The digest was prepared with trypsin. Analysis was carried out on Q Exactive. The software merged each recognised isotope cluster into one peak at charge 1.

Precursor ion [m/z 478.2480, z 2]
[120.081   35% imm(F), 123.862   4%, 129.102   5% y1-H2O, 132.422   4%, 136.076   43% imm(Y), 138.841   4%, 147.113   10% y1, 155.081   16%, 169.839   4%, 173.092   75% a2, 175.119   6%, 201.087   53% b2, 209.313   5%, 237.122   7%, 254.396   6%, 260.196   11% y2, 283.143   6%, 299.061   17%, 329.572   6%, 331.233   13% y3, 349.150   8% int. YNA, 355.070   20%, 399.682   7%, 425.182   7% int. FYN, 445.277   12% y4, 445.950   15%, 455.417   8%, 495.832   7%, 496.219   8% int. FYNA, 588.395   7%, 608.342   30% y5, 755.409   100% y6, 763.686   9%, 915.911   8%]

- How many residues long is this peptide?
  Its length is 8 residues.

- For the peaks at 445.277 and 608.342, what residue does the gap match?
  They sit 163.065 apart, and that matches tyrosine (Y) (residue mass 163.063).

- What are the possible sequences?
  AEFYNALK
Posterior probability: 0.99

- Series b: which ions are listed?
  b2.